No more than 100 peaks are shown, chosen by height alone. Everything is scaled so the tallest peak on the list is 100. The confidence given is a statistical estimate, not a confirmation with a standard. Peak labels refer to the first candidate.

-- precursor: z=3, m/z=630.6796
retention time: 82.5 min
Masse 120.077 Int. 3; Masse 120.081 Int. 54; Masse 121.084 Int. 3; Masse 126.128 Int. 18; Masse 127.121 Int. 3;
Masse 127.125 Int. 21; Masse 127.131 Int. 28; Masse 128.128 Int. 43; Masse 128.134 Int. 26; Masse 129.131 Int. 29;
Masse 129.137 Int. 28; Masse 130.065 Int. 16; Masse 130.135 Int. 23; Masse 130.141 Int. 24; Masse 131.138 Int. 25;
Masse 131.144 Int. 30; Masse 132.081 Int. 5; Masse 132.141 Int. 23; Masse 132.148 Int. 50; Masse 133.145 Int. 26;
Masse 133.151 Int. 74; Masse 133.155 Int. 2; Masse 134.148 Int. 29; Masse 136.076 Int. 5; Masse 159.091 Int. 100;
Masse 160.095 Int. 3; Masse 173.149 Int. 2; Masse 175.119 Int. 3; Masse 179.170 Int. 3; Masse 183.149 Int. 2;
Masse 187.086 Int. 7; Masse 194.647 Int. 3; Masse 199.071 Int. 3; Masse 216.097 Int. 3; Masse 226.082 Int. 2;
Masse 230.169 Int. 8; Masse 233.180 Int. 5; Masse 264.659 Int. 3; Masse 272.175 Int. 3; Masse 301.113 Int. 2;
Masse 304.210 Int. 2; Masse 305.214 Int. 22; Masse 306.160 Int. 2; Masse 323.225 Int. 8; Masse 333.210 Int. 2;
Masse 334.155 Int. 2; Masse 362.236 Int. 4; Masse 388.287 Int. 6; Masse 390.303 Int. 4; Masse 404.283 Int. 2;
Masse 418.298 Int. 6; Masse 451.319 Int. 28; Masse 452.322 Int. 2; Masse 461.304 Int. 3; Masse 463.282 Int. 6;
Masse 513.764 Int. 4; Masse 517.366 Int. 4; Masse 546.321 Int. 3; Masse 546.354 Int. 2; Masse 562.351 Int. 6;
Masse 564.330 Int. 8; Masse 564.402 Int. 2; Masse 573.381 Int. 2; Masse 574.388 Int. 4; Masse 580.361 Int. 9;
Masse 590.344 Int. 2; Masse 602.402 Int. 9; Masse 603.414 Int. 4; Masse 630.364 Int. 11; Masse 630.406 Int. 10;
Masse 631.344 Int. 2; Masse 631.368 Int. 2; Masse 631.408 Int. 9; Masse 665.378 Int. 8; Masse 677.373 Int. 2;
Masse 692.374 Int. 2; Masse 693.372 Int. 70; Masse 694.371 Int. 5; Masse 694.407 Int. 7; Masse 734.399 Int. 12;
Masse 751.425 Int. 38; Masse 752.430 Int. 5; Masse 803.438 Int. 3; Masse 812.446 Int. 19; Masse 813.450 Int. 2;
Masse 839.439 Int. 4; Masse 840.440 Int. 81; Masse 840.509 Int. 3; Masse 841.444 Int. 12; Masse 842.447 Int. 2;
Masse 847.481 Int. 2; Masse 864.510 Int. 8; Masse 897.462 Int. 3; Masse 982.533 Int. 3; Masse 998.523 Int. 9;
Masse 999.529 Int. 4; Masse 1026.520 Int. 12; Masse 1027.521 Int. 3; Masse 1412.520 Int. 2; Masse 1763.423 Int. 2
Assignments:
  451.319 y1
  580.361 y2
  694.407 y3
  751.425 y4
  864.510 y5
  362.236 b1
  463.282 b2
  564.330 b3
  693.372 b4
  840.440 b5
  1026.520 b6
  562.351 y2-H2O
  677.373 y3-NH3
  734.399 y4-NH3
  847.481 y5-NH3
  546.321 b3-H2O
  665.378 a4
  812.446 a5
  998.523 a6
  301.113 internal GNE
  306.160 internal FW-CO
  334.155 internal FW
  120.081 immonium F
  159.091 immonium W
  305.214 tag ion
  126.128 reporter
  127.121 reporter
  127.125 reporter
  127.131 reporter
  128.128 reporter
  128.134 reporter
  129.131 reporter
  129.137 reporter
  130.135 reporter
  130.141 reporter
  131.138 reporter
  131.144 reporter
  132.141 reporter
  132.148 reporter
  133.145 reporter
  133.151 reporter
  133.155 reporter
  134.148 reporter
  121.084 immonium F 13C
  160.095 immonium W 13C
  452.322 y1 13C
  694.371 b4 13C
  752.430 y4 13C
  813.450 a5 13C
  841.444 b5 13C
  842.447 b5 13C2
  999.529 a6 13C
  1027.521 b6 13C
Best candidate: [TMTpro]-GTTEFWLGNEK[TMTpro]
Assignment confidence: secure, 99%
Competing matches: nothing close
Chemical formula: C74[13C]14H134N16[15N]4O25
Theoretical neutral mass: 1889.0180 Da
Precursor error: -0.5 ppm
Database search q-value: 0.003
Source protein: Fibrinogen gamma chain (FGG, P02679)
Measured neutral mass: 1889.017 Da
Termini: one end was not made by the enzyme

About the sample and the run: Sampled organism(s): Homo sapiens. The enzyme used for digestion was trypsin. Acquisition: HCD on Orbitrap Exploris 480.